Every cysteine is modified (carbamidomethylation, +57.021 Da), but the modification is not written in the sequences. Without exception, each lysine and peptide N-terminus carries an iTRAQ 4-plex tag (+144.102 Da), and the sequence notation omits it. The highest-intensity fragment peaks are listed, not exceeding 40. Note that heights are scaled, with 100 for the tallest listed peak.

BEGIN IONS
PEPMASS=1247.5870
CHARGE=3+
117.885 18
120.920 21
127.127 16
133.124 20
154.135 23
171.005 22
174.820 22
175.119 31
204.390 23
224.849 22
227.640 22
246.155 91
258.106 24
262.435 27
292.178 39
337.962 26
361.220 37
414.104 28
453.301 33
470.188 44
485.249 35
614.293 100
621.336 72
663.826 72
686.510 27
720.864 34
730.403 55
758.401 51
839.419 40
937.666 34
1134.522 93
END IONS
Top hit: FLSEHPGGEEVLLEQAGADATESFEDVGHSPDAR
ID confidence: uncertain
Observed mass: 3739.739 Da
Marked peaks: 175.12: y1, 246.16: y2, 258.11: internal-EQ, 292.18: b1, 470.19: internal-PGGEE, 485.25: b8++, 614.29: b10++, 621.34: b4, 663.83: b11++, 730.40: a5, 758.40: b5

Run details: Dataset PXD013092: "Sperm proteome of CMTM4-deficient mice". The origin of the sample is Mus musculus. Protease used: trypsin. Mass spectrometer used: Q Exactive.